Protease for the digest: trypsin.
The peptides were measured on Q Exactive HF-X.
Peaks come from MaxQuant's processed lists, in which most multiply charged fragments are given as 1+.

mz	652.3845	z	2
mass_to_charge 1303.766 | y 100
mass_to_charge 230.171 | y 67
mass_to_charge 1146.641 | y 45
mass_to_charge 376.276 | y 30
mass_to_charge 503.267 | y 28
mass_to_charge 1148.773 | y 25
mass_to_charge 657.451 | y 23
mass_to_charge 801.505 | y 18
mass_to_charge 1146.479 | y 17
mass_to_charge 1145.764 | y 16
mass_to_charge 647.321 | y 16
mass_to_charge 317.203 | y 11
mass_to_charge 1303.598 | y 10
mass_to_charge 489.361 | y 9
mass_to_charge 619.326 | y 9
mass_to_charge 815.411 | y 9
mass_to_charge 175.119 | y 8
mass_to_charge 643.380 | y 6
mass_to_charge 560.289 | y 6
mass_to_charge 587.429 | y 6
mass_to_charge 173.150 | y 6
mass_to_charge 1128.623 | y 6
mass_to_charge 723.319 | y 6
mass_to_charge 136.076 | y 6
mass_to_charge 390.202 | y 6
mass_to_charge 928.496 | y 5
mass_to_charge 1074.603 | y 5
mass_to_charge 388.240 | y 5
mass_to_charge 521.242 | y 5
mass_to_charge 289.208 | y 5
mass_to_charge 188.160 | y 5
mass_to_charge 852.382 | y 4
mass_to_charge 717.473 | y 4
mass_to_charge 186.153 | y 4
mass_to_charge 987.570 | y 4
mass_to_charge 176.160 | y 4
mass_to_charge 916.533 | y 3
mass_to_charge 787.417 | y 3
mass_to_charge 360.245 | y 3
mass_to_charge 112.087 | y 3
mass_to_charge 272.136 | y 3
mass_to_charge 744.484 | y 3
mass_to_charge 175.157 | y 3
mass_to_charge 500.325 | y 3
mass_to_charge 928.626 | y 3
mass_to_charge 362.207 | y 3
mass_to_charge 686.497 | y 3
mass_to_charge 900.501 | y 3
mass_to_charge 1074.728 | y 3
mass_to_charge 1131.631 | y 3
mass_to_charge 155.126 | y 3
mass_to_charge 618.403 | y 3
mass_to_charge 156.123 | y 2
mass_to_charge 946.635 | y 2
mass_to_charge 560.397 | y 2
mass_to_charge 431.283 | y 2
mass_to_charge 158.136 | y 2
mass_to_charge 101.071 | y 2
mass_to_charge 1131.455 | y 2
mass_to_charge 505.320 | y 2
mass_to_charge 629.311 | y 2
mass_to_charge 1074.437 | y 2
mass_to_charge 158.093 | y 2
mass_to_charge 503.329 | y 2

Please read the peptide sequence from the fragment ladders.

For the precursor at m/z 652.3845 in charge state 2+, the neutral mass is 1302.754 Da.

The y-ion series, read from the C-terminus, with a start of 19.018 (water plus a proton):
y1 376.276: +357.258 = K(+229.16)
y2 489.361: +113.085 = L/I
y3 560.397: +71.036 = A
y4 657.451: +97.054 = P
y5 744.484: +87.033 = S
y6 801.505: +57.021 = G
y7 916.533: +115.028 = D
y8 987.570: +71.037 = A
Gap from the last y ion to MH+: 316.19 = S with the terminal +229.16

b-ion series, N-terminus onward, starting at 1.007 (a proton):
b1 317.203: +316.196 = S with the terminal +229.16
b2 388.240: +71.037 = A
b3 503.267: +115.027 = D
b4 560.289: +57.022 = G
b5 647.321: +87.032 = S
b7 815.411: +168.090 = tentatively A + P, order unknown
b8 928.496: +113.085 = L/I
Delta (MH+ - H2O - last b): 357.26 = K(+229.16)

The match is the peptide [+229.1629]-SADGSPALK[+229.1629]. Its calculated mass is 1302.755 Da. Telling L from I takes more than these masses.

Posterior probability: 99%
Peak labels:
  230.17 intact tag
  289.21 a1
  317.20 b1
  360.25 a2
  376.28 y1
  388.24 b2
  489.36 y2
  503.27 b3
  560.29 b4
  560.40 y3
  619.33 a5
  629.31 b5-H2O
  643.38 prec-H2O(2+)
  647.32 b5
  657.45 y4
  744.48 y5
  787.42 a7
  801.51 y6
  815.41 b7
  900.50 a8
  916.53 y7
  928.50 b8
  987.57 y8
  1303.77 prec